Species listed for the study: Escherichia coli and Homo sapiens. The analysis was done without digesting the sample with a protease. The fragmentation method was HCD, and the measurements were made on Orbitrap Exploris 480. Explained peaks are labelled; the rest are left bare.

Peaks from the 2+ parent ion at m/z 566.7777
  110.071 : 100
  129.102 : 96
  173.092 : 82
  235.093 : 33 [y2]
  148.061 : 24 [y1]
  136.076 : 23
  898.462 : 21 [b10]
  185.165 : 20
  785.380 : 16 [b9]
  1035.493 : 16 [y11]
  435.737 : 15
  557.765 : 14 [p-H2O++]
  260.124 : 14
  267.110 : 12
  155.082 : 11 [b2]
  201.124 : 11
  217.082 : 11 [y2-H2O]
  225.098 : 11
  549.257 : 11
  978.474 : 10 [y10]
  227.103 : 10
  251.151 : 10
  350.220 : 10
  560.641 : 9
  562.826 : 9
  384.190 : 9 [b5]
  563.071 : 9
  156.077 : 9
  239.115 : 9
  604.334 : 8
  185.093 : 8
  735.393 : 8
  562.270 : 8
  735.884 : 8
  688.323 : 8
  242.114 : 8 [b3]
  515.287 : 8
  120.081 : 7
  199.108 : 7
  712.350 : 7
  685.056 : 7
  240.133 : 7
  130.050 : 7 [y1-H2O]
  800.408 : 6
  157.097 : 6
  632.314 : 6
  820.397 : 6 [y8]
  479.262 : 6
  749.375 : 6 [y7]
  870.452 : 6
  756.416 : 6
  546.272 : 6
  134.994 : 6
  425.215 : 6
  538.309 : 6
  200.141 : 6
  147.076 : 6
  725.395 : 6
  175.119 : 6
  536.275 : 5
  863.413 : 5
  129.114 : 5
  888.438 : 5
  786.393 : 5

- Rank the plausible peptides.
  #1 PGSAAKGSELSE, probability 99%

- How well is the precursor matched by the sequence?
  Taking 566.7777 as the calculated m/z, the error equals +0.1 ppm.